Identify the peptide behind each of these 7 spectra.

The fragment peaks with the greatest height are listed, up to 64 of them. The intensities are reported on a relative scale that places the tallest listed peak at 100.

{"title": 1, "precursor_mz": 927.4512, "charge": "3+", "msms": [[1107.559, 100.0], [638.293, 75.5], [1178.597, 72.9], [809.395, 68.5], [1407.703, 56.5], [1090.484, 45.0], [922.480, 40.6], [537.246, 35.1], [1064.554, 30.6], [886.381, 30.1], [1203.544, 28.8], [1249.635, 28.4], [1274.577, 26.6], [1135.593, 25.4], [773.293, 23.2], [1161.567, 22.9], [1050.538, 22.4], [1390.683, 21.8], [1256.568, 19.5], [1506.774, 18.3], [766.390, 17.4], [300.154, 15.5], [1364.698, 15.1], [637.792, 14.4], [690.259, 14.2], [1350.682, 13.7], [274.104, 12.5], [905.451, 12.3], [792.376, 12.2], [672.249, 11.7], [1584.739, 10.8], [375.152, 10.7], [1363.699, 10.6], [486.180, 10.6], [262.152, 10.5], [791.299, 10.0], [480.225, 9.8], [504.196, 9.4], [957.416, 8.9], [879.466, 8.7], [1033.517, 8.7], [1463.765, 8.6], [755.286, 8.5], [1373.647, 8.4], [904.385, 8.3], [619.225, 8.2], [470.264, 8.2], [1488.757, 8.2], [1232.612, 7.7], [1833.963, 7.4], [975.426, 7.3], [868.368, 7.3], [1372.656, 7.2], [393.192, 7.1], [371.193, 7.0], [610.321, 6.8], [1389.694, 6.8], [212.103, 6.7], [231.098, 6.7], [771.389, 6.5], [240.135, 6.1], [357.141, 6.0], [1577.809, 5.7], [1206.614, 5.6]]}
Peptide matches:
#1 SGETEDATIADLAVGTAAGQIK[Carbamyl]TGSMSR, strong, 90%
PTMs: carbamylation on K22
Backbone bonds with an ion: 23 of 27
Stretches of unproven order: S1-E3, D11-L12, S27-R28
Ions assigned:
| m/z | ion |
|---|---|
| 262.152 | y2 |
| 393.192 | y3 |
| 480.225 | y4 |
| 537.246 | y5 |
| 638.293 | y6 |
| 809.395 | y7 |
| 922.480 | y8 |
| 1050.538 | y9 |
| 1107.559 | y10 |
| 1178.597 | y11 |
| 1249.635 | y12 |
| 1350.682 | y13 |
| 1407.703 | y14 |
| 1506.774 | y15 |
| 1577.809 | y16 |
| 274.104 | b3 |
| 375.152 | b4 |
| 504.196 | b5 |
| 619.225 | b6 |
| 690.259 | b7 |
| 791.299 | b8 |
| 904.385 | b9 |
| 975.426 | b10 |
| 1203.544 | b12 |
| 1274.577 | b13 |
| 1373.647 | b14 |
| 792.376 | y7-NH3 |
| 905.451 | y8-NH3 |
| 1033.517 | y9-NH3 |
| 1161.567 | y11-NH3 |
| 1232.612 | y12-NH3 |
| 1389.694 | y14-H2O |
| 1390.683 | y14-NH3 |
| 1488.757 | y15-H2O |
| 357.141 | b4-H2O |
| 486.180 | b5-H2O |
| 672.249 | b7-H2O |
| 773.293 | b8-H2O |
| 886.381 | b9-H2O |
| 957.416 | b10-H2O |
| 1256.568 | b13-H2O |
| 1584.739 | b17-H2O |
| 231.098 | int(ET) |
| 300.154 | int(IAD) |
| 371.193 | int(ADLA) |

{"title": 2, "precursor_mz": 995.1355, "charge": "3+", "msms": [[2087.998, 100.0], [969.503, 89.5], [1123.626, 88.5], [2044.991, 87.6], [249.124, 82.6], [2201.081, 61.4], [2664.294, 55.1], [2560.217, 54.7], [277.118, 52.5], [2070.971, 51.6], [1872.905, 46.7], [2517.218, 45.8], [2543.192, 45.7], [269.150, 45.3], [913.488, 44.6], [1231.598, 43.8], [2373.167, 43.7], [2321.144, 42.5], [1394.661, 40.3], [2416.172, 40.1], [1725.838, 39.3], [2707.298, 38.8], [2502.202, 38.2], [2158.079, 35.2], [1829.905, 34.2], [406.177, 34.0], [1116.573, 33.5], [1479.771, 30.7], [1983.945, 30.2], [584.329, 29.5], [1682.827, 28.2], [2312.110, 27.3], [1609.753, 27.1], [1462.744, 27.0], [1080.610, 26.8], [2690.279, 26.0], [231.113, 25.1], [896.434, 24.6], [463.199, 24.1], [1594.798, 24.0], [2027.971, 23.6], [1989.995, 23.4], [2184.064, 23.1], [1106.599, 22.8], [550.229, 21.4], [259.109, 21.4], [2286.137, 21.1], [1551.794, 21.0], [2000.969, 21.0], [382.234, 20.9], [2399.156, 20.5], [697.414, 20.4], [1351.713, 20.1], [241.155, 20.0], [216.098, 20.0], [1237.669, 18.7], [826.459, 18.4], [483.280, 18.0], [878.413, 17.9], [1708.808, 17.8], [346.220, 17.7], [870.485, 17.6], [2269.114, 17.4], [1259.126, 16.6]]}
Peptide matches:
#1 EFFGSSQLSQFMDQNNPLSEITHK[Carbamyl]R, strong, 90%
PTMs: carbamylation on K24
Backbone bonds with an ion: 19 of 24
Stretches of unproven order: E1-F2, G4-S5, S6-Q7, P17-L18, K24-R25
Ions assigned:
| m/z | ion |
|---|---|
| 346.220 | y2 |
| 483.280 | y3 |
| 584.329 | y4 |
| 697.414 | y5 |
| 826.459 | y6 |
| 913.488 | y7 |
| 1123.626 | y9 |
| 1237.669 | y10 |
| 1351.713 | y11 |
| 1479.771 | y12 |
| 1594.798 | y13 |
| 1725.838 | y14 |
| 1872.905 | y15 |
| 2000.969 | y16 |
| 2087.998 | y17 |
| 2201.081 | y18 |
| 2416.172 | y20 |
| 2560.217 | y22 |
| 2707.298 | y23 |
| 277.118 | b2 |
| 1106.599 | y9-NH3 |
| 1462.744 | y12-NH3 |
| 1708.808 | y14-NH3 |
| 1983.945 | y16-NH3 |
| 2070.971 | y17-NH3 |
| 2184.064 | y18-NH3 |
| 2312.110 | y19-NH3 |
| 2399.156 | y20-NH3 |
| 2543.192 | y22-NH3 |
| 2690.279 | y23-NH3 |
| 259.109 | b2-H2O |
| 406.177 | b3-H2O |
| 463.199 | b4-H2O |
| 550.229 | b5-H2O |
| 878.413 | b8-H2O |
| 249.124 | a2 |
| 216.098 | int(SQ) |

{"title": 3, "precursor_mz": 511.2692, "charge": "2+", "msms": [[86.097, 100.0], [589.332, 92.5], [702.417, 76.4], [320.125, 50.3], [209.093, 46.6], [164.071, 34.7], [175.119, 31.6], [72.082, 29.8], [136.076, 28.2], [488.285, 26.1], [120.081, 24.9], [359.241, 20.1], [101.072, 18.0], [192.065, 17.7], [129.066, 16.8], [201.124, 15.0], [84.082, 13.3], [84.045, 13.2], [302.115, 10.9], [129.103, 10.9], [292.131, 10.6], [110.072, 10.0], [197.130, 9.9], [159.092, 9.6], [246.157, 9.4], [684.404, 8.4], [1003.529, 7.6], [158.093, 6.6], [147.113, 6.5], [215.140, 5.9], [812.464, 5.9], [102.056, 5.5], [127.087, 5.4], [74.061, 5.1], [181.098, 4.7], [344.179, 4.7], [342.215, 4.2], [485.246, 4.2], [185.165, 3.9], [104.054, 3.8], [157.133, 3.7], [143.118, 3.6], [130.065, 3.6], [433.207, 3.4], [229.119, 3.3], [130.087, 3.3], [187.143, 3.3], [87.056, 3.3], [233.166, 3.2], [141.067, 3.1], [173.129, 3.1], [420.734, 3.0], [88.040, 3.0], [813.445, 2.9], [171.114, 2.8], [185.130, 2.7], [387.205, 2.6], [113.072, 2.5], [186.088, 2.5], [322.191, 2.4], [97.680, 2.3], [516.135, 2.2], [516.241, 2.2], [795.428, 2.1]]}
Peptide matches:
#1 [Formyl]-YQLTELAR, strong, 85%
PTMs: formylation on the N-terminus
Backbone bonds with an ion: 7 of 7
Stretches of unproven order: none
Ions assigned:
| m/z | ion |
|---|---|
| 175.119 | y1 |
| 246.157 | y2 |
| 359.241 | y3 |
| 488.285 | y4 |
| 589.332 | y5 |
| 702.417 | y6 |
| 192.065 | b1 |
| 320.125 | b2 |
| 433.207 | b3 |
| 158.093 | y1-NH3 |
| 342.215 | y3-NH3 |
| 684.404 | y6-H2O |
| 812.464 | y7-H2O |
| 813.445 | y7-NH3 |
| 302.115 | b2-H2O |
| 516.241 | b4-H2O |
| 164.071 | a1 |
| 292.131 | a2 |
| 157.133 | int(LA-CO) |
| 185.130 | int(LA) |
| 187.143 | int(LT-CO) |
| 197.130 | int(LT-H2O) |
| 215.140 | int(LT) |
| 74.061 | immonium T |
| 84.045 | immonium E-H2O |
| 86.097 | immonium L/I |
| 101.072 | immonium Q |
| 102.056 | immonium E |
| 136.076 | immonium Y |

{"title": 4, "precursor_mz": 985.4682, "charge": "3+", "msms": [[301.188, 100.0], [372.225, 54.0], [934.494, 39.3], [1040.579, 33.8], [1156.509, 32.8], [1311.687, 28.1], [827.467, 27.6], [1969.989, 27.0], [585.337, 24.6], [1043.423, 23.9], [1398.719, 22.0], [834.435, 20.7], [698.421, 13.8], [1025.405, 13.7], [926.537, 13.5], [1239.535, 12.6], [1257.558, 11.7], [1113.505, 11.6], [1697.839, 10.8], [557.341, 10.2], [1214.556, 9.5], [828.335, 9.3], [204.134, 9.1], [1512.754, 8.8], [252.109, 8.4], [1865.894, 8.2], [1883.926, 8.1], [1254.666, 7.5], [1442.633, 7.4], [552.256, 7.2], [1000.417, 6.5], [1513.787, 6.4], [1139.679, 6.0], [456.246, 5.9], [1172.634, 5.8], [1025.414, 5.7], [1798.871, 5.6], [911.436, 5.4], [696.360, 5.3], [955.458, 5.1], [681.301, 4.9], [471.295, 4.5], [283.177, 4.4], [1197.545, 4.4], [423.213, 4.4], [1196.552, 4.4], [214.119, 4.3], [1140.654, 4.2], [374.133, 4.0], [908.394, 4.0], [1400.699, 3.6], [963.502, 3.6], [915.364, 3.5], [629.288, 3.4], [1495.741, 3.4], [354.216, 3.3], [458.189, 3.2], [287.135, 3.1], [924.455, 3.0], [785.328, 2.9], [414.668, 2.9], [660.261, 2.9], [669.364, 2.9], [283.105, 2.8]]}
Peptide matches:
#1 NHK[Carbamyl]EEM[Oxidation]SQLTGQNSGDVNVEINVAPGK, strong, 90%
PTMs: carbamylation on K3 and oxidation on M6
Backbone bonds with an ion: 23 of 26
Stretches of unproven order: N1-H2, G11-Q12, G26-K27
Ions assigned:
| m/z | ion |
|---|---|
| 204.134 | y2 |
| 301.188 | y3 |
| 372.225 | y4 |
| 471.295 | y5 |
| 585.337 | y6 |
| 698.421 | y7 |
| 827.467 | y8 |
| 926.537 | y9 |
| 1040.579 | y10 |
| 1254.666 | y12 |
| 1311.687 | y13 |
| 1398.719 | y14 |
| 1512.754 | y15 |
| 1697.839 | y17 |
| 1798.871 | y18 |
| 252.109 | b2 |
| 423.213 | b3 |
| 552.256 | b4 |
| 681.301 | b5 |
| 828.335 | b6 |
| 414.668 | b6^2 |
| 915.364 | b7 |
| 458.189 | b7^2 |
| 1043.423 | b8 |
| 1156.509 | b9 |
| 1257.558 | b10 |
| 629.288 | b10^2 |
| 1442.633 | b12 |
| 908.394 | b16^2 |
| 283.177 | y3-H2O |
| 354.216 | y4-H2O |
| 1495.741 | y15-NH3 |
| 1025.414 | b8-H2O |
| 1239.535 | b10-H2O |
| 214.119 | int(VN) |
| 287.135 | int(TGQ) |
| 374.133 | int(NSGD) |
| 456.246 | int(NVEI) |

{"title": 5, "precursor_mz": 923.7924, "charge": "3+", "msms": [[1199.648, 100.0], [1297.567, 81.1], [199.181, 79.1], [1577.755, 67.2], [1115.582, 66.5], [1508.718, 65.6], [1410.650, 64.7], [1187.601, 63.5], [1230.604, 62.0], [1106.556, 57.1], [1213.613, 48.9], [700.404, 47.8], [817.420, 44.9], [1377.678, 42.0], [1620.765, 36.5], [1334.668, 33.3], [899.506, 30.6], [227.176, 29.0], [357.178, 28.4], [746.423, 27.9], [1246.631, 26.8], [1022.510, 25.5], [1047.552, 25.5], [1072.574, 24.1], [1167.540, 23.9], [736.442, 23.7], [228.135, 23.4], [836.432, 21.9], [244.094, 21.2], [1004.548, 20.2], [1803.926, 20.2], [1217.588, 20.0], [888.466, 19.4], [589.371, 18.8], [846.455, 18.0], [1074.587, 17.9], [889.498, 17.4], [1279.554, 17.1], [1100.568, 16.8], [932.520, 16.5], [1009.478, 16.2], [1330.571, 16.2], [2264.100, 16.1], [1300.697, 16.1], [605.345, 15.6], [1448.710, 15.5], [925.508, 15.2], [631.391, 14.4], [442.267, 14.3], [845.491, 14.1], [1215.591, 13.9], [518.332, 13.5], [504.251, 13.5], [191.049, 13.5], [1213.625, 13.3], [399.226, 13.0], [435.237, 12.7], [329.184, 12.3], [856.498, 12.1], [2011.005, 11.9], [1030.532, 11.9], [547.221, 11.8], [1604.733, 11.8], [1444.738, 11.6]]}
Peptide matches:
#1 NTLLHEQWC[Carbamidomethyl]DLLEANSVDSVK[Carbamyl]VR, strong, 85%
PTMs: carbamidomethylation on C9 and carbamylation on K21
Backbone bonds with an ion: 10 of 22
Stretches of unproven order: N1-L3, H5-Q7, C9-D10, L12-N15, S19-R23
Ions assigned:
| m/z | ion |
|---|---|
| 631.391 | y5 |
| 746.423 | y6 |
| 845.491 | y7 |
| 932.520 | y8 |
| 329.184 | b3 |
| 442.267 | b4 |
| 836.432 | b7 |
| 1022.510 | b8 |
| 1297.567 | b10 |
| 1410.650 | b11 |
| 1100.568 | y10-NH3 |
| 1279.554 | b10-H2O |

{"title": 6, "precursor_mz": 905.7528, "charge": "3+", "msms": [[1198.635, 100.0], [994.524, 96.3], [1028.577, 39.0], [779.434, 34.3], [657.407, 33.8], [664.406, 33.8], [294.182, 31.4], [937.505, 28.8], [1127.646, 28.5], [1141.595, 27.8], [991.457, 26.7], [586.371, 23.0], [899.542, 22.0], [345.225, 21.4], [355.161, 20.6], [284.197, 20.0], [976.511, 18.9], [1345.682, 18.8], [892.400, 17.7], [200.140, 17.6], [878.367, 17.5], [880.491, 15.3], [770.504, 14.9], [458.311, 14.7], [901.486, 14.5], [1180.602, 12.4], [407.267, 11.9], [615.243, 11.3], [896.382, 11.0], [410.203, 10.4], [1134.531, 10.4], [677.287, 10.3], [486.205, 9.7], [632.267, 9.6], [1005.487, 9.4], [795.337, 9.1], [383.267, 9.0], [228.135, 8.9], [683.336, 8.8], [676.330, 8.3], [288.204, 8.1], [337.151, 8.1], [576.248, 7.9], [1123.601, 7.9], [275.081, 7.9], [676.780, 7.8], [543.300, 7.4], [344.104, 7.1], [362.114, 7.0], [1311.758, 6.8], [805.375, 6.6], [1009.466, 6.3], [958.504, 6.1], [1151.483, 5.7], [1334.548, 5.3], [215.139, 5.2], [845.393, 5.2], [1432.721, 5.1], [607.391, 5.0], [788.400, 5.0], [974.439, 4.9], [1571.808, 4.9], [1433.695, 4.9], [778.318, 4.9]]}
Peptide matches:
#1 QVSGMEYTLC[Carbamidomethyl]NSFGFGGTN[Deamidated]GSLIFK, very strong, 99%
PTMs: carbamidomethylation on C10 and deamidation on N19
Backbone bonds with an ion: 16 of 24
Stretches of unproven order: Q1-V2, S3-E6, C10-N11, F13-G14, S21-L22, F24-K25
Ions assigned:
| m/z | ion |
|---|---|
| 294.182 | y2 |
| 407.267 | y3 |
| 607.391 | y5 |
| 664.406 | y6 |
| 779.434 | y7 |
| 880.491 | y8 |
| 937.505 | y9 |
| 994.524 | y10 |
| 1141.595 | y11 |
| 1345.682 | y13 |
| 1432.721 | y14 |
| 228.135 | b2 |
| 632.267 | b6 |
| 795.337 | b7 |
| 896.382 | b8 |
| 1009.466 | b9 |
| 976.511 | y10-H2O |
| 1180.602 | y12-H2O |
| 845.393 | y16-NH3^2 |
| 355.161 | b4-NH3 |
| 486.205 | b5-NH3 |
| 615.243 | b6-NH3 |
| 778.318 | b7-NH3 |
| 878.367 | b8-H2O |
| 991.457 | b9-H2O |
| 1151.483 | b10-H2O |
| 200.140 | a2 |
| 215.139 | int(TL) |
| 275.081 | int(C[Carbamidomethyl]N) |
| 344.104 | int(C[Carbamidomethyl]NS-H2O) |
| 362.114 | int(C[Carbamidomethyl]NS) |

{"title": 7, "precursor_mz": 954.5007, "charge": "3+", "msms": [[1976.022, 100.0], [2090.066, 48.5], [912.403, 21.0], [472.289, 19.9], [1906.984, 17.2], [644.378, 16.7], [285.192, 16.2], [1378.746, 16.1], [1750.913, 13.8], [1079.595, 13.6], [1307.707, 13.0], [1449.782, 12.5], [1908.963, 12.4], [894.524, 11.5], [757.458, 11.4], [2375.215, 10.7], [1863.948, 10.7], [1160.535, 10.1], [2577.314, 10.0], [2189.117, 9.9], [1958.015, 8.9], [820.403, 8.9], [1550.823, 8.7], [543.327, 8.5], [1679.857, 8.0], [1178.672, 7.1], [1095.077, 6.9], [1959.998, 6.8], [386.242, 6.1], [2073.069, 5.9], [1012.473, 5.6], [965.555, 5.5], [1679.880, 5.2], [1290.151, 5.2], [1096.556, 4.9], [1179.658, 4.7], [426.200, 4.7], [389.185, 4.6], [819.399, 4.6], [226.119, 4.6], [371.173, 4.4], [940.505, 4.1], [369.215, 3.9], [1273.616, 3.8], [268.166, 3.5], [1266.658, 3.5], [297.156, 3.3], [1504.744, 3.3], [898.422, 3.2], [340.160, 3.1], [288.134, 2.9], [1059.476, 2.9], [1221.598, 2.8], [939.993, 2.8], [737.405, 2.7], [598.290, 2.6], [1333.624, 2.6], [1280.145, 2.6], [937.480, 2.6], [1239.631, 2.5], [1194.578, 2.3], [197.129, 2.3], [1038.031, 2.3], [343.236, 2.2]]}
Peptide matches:
#1 LK[Carbamyl]TTWVNPQAETAAEVNAHLTAPLSR, strong, 90%
PTMs: carbamylation on K2
Backbone bonds with an ion: 21 of 25
Stretches of unproven order: L1-K2, P23-R26
Ions assigned:
| m/z | ion |
|---|---|
| 472.289 | y4 |
| 543.327 | y5 |
| 644.378 | y6 |
| 757.458 | y7 |
| 894.524 | y8 |
| 965.555 | y9 |
| 1079.595 | y10 |
| 1178.672 | y11 |
| 1307.707 | y12 |
| 1378.746 | y13 |
| 1449.782 | y14 |
| 1550.823 | y15 |
| 1679.880 | y16 |
| 1750.913 | y17 |
| 939.993 | y18^2 |
| 1976.022 | y19 |
| 2090.066 | y20 |
| 2189.117 | y21 |
| 1095.077 | y21^2 |
| 2375.215 | y22 |
| 2577.314 | y24 |
| 285.192 | b2 |
| 386.242 | b3 |
| 1958.015 | y19-H2O |
| 1280.145 | y24-H2O^2 |
| 268.166 | b2-NH3 |
| 369.215 | b3-NH3 |
| 226.119 | int(PQ) |
| 288.134 | int(TW) |
| 297.156 | int(PQA) |
| 340.160 | int(NPQ) |
| 371.173 | int(TTW-H2O) |
| 389.185 | int(TTW) |
| 426.200 | int(PQAE) |

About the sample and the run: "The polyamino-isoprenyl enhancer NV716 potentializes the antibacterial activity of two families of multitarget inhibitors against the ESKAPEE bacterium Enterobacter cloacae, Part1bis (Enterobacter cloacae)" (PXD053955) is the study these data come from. The sample comes from Enterobacter cloacae. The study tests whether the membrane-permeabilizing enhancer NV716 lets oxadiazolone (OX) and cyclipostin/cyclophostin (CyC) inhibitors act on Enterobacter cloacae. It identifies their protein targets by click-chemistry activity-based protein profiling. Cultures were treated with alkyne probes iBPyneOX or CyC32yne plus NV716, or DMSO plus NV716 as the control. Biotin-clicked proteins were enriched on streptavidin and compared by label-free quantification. Enzyme: trypsin. Spectra from Q Exactive Plus. Processing: isotope clusters collapsed and converted to charge 1; other peaks left as measured.